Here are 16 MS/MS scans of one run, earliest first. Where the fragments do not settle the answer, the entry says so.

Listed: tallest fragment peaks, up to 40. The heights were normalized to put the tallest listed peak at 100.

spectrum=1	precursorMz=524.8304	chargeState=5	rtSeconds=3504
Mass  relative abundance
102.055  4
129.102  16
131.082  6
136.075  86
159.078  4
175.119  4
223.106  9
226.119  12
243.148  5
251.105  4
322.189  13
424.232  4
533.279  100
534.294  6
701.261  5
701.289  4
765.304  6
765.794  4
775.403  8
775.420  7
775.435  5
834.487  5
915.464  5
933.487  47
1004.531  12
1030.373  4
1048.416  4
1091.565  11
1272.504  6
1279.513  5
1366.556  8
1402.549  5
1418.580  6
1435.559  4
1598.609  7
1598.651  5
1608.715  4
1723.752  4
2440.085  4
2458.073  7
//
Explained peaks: 175.119 (y1 +R); 322.189 (y2 +F); 533.279 (y4 +PN); 775.420 (y6 +NK); 933.487 (y8 +SA); 1004.531 (y9 +A); 1091.565 (y10 +S); 251.105 (b2 +YS); 1030.373 (b10); 1272.504 (b12 +LE); 915.464 (y8-H2O); 2440.085 (y23-NH3); 1598.609 (b15-H2O); 223.106 (a2); 131.082 (internal SA-CO); 159.078 (internal SA); 102.055 (imm E); 136.075 (imm Y)
Assignment: YSNDGAALAELEEQSASANKPNFR with a calcium ion in place of two protons (+37.947 Da) (unlocalised)
Certainty: 40%

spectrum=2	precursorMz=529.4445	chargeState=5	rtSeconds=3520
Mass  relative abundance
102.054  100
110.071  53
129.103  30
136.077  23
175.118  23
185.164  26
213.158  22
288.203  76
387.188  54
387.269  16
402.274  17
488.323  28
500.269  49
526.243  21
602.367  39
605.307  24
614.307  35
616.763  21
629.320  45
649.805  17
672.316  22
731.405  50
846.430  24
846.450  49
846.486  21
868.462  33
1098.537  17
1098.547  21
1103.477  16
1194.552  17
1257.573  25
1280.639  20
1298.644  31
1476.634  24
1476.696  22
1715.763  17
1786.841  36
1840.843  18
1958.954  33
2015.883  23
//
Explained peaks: 175.118 (y1 +R); 288.203 (y2 +L); 387.269 (y3 +V); 488.323 (y4 +T); 602.367 (y5 +N); 731.405 (y6 +E); 868.462 (y7 +H); 1098.547 (y9 +TE); 614.307 (y10++ +E); 1298.644 (y11 +A); 1715.763 (y14 +HE(+37.95)L); 672.316 (y17+++ +EVA); 387.188 (b3 +KEE); 500.269 (b4 +L); 629.320 (b5 +E); 616.763 (b10++); 605.307 (y10-H2O++); 1280.639 (y11-H2O); 185.164 (internal VL-CO); 213.158 (internal VL); 102.054 (imm E); 110.071 (imm H)
Assignment: KEELEEVAHELAETEHENTVLR and a calcium ion in place of two protons (+37.947 Da), position not fixed by the fragments
Certainty: 90%

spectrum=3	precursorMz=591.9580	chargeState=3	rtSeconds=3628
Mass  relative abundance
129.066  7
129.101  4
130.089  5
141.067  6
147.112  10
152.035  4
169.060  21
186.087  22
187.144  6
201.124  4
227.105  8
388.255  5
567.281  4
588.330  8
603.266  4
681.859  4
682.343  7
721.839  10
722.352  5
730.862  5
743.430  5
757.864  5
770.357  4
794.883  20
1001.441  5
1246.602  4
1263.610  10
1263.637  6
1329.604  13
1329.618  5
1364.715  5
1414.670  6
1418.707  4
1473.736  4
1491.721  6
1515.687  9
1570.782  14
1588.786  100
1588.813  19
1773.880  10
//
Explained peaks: 147.112 (y1 +K); 388.255 (y4 +GAI); 588.330 (y6 +AE); 1263.637 (y12); 681.859 (y13++ +V); 1491.721 (y14 +E); 1588.786 (y15 +P); 794.883 (y15++); 186.087 (b2 +GQ); 129.101 (y1-H2O); 130.089 (y1-NH3); 1246.602 (y12-NH3); 1473.736 (y14-H2O); 1570.782 (y15-H2O); 169.060 (b2-NH3); 129.066 (internal GA)
Assignment: GQPEVPAQLLDAEGAIK, carrying a calcium ion in place of two protons (+37.947 Da) at an undetermined site
Certainty: 40%

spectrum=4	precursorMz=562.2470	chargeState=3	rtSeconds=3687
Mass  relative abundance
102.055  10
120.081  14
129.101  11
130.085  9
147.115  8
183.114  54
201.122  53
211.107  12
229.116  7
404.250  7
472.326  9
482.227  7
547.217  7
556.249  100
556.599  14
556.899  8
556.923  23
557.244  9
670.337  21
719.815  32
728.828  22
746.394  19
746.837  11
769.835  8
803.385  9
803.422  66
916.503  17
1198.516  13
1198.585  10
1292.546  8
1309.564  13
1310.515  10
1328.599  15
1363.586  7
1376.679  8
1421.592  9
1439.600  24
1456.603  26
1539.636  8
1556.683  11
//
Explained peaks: none made
Assignment: none found

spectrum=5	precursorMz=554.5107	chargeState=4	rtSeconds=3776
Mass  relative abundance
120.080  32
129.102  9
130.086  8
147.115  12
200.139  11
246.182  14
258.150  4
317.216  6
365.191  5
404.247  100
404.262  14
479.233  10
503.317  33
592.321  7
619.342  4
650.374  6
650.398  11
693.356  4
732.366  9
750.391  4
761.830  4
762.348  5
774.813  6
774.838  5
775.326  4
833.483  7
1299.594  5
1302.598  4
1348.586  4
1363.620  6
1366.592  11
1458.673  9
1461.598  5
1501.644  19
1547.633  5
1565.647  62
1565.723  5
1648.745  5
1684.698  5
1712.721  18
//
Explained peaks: 147.115 (y1 +K); 246.182 (y2 +V); 317.216 (y3 +A); 404.247 (y4 +S); 503.317 (y5 +V); 650.398 (y6 +F); 1366.592 (y12); 761.830 (y14++ +GV); 365.191 (b3 +NLH); 479.233 (b4 +N); 592.321 (b5 +I); 693.356 (b6 +T); 750.391 (b7 +G); 1363.620 (b12); 1565.647 (b14 +SD); 1712.721 (b15 +F); 129.102 (y1-H2O); 130.086 (y1-NH3); 1348.586 (y12-H2O); 1458.673 (y14-CH4SO); 732.366 (b7-H2O); 1299.594 (b12-CH4SO); 1547.633 (b14-H2O); 774.813 (b14-NH3++); 200.139 (a2); 120.080 (imm F)
Assignment: NLHNITGVLM(+15.99)TDSDFVSAVK, carrying a calcium ion in place of two protons (+37.947 Da) at an undetermined site
Certainty: 90%

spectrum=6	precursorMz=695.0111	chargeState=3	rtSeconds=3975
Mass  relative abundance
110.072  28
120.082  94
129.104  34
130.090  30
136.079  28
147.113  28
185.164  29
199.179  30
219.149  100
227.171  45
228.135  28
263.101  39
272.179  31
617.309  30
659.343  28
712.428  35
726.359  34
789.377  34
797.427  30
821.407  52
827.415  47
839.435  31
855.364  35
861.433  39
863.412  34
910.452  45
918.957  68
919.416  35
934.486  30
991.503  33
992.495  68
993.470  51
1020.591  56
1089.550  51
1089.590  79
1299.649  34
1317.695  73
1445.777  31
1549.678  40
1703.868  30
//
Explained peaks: 147.113 (y1 +K); 712.428 (y6); 1317.695 (y11); 659.343 (y11++); 1445.777 (y12 +K); 861.433 (y14++ +EF); 918.957 (y15++ +D); 992.495 (y16++ +F); 129.104 (y1-H2O); 1299.649 (y11-H2O); 1703.868 (y14-H2O); 910.452 (y15-NH3++); 219.149 (a2); 120.082 (imm F)
Assignment: VFDEFKPLVEEPQNLIK with a calcium ion in place of two protons (+37.947 Da) (unlocalised)
Certainty: 40%

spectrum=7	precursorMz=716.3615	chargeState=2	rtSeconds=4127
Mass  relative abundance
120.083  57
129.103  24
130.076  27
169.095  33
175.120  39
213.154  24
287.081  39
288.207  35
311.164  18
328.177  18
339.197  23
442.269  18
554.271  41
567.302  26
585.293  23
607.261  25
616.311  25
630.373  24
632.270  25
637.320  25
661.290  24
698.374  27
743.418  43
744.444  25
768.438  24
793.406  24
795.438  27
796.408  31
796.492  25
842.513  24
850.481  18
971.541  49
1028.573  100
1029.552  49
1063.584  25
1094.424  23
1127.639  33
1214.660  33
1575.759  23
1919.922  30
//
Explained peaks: 175.120 (y1 +R); 288.207 (y2 +L); 842.513 (y7); 971.541 (y8 +E); 1028.573 (y9 +G); 1127.639 (y10 +V); 1214.660 (y11 +S); 287.081 (b3-H2O)
Assignment: GC(+57.02)SVGEVLQS(+27.99)VLR
Certainty: 80%

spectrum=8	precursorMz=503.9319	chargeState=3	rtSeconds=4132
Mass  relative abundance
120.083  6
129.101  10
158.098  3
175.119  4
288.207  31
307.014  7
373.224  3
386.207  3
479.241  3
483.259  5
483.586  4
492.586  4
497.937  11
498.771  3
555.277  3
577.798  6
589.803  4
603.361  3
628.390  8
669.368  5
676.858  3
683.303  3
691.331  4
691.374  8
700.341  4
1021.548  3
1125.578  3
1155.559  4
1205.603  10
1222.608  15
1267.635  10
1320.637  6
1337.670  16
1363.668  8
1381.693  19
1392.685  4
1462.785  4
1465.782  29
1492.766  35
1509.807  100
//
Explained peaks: none made
Assignment: not identified

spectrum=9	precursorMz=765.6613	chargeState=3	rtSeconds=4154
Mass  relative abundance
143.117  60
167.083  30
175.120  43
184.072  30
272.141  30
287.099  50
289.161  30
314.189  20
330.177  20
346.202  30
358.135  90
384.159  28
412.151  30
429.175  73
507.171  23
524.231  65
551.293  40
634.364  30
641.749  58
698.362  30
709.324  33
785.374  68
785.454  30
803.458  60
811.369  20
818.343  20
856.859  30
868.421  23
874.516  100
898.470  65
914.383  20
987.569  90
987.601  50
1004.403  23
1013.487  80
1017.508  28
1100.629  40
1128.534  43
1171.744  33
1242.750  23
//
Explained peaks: 175.120 (y1 +R); 289.161 (y2 +N); 551.293 (y4 +YV); 698.362 (y5 +F); 898.470 (y7 +LS); 1013.487 (y8 +D); 1128.534 (y9 +D); 856.859 (y14++); 914.383 (y15++ +D); 272.141 (y2-NH3); 143.117 (a2)
Assignment: AVISPDGEC(+57.02)SIDDLSFYVNR, carrying a potassium ion in place of a proton (+37.956 Da) at an undetermined site
Certainty: 40%

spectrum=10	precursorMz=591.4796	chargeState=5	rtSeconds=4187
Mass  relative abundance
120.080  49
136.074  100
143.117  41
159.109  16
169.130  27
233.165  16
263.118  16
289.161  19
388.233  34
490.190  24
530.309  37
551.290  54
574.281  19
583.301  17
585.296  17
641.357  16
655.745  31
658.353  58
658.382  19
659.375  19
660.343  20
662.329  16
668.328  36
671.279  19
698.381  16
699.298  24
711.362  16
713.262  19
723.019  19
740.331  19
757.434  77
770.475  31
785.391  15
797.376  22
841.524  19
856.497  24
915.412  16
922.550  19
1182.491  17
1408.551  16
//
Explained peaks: 530.309 (y6); 658.353 (y8 +GA); 757.434 (y9 +V); 856.497 (y10 +V); 668.328 (y20+++); 120.080 (imm F); 136.074 (imm Y)
Assignment: VSDSISAQYPVVDHEFDAVVVGAGGAGLR with a calcium ion in place of two protons (+37.947 Da); the site is not settled
Certainty: 40%

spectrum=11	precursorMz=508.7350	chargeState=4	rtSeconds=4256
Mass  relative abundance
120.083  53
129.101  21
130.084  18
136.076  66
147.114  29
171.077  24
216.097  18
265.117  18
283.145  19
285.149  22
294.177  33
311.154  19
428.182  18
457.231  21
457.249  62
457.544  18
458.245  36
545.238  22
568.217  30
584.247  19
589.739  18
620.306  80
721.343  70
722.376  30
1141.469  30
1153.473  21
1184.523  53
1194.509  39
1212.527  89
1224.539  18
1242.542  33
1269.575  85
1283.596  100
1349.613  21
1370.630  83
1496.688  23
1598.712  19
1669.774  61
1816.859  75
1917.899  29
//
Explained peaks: none made
Assignment: no peptide assigned

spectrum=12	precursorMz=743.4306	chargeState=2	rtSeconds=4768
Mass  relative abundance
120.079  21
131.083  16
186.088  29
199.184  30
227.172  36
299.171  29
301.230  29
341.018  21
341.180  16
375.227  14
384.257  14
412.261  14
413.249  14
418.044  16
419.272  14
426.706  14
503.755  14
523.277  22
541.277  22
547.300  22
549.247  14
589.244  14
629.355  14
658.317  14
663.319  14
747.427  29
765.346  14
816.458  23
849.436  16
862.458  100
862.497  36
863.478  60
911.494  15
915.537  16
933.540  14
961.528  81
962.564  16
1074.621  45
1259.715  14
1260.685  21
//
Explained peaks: 747.427 (y7); 862.458 (y8 +S(+27.99)); 961.528 (y9 +V); 1074.621 (y10 +I); 1259.715 (y12 +GQ); 227.172 (b2 +LI); 412.261 (b4 +GQ); 199.184 (a2); 384.257 (a4); 299.171 (internal IGQ)
Assignment: LIGQIVS(+27.99)SITASLR
Certainty: 35%

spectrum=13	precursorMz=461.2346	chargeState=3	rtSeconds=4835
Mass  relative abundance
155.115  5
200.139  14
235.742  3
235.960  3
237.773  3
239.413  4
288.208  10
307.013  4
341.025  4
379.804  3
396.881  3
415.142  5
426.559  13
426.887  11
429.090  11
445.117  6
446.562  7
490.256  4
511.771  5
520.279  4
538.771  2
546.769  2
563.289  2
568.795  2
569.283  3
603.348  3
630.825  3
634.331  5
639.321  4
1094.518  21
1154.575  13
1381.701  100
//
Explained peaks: 288.208 (y2 +LR); 490.256 (y4 +SD); 603.348 (y5 +I); 1154.575 (y10); 634.331 (y11++ +I); 1094.518 (b10); 568.795 (y10-H2O++); 569.283 (y10-NH3++); 200.139 (a2); 1381.701 (parent)
Assignment: NIDLTAIISDLR and a calcium ion in place of two protons (+37.947 Da), position not fixed by the fragments
Certainty: 30%

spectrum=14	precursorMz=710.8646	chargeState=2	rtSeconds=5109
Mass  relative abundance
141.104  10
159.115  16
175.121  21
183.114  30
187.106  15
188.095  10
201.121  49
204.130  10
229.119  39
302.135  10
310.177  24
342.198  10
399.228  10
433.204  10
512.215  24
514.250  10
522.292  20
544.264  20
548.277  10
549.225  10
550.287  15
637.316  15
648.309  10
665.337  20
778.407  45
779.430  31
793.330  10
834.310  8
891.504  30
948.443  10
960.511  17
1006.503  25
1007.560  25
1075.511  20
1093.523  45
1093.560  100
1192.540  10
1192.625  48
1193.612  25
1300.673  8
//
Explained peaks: 175.121 (y1 +R); 550.287 (y4 +S(+27.99)FL); 665.337 (y5 +D); 778.407 (y6 +I); 891.504 (y7 +L); 1006.503 (y8 +D); 1093.560 (y9 +S); 1192.625 (y10 +V); 229.119 (b2 +EV); 648.309 (y5-NH3); 310.177 (b3-H2O); 201.121 (a2); 302.135 (internal VSD)
Assignment: EVVSDLIDS(+27.99)FLR
Certainty: 85%
Modified residues: formylation on S9; Share of listed intensity explained: 50%; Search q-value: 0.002

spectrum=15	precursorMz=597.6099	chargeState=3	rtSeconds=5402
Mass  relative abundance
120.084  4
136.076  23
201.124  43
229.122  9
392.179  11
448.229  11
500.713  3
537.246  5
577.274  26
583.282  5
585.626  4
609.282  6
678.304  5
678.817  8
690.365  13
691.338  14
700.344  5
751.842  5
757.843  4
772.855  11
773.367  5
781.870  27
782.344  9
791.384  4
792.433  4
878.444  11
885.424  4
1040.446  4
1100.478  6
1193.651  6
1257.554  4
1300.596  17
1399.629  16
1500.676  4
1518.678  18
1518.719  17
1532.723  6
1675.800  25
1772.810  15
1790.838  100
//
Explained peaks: 448.229 (y3 +SWR); 577.274 (y4 +E); 690.365 (y5 +L); 878.444 (y7 +ST); 1300.596 (y11); 1399.629 (y12 +V); 700.344 (y12++); 781.870 (y13++ +Y); 1675.800 (y14 +L); 229.122 (b2 +DL); 392.179 (b3 +Y); 691.338 (y12-H2O++); 772.855 (y13-H2O++); 773.367 (y13-NH3++); 201.124 (a2); 1790.838 (parent); 136.076 (imm Y)
Assignment: DLYVAEALSTLESWR plus a calcium ion in place of two protons (+37.947 Da), site not determined
Certainty: 90%

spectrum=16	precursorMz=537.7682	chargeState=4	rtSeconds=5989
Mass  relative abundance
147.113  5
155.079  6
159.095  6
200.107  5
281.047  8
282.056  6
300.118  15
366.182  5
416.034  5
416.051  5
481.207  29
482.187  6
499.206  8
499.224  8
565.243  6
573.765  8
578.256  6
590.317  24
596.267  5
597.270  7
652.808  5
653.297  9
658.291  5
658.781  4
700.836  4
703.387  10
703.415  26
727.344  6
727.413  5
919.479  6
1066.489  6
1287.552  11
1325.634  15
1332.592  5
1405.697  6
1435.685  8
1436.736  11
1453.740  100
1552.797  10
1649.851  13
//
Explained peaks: none made
Assignment: no peptide assigned

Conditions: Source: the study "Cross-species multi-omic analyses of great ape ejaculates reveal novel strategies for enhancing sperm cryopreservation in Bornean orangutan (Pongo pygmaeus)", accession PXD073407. Species in the dataset: Pan troglodytes and Pongo pygmaeus. Experimental condition: material: sperm cells. Enzyme: trypsin. MS used: Orbitrap Fusion.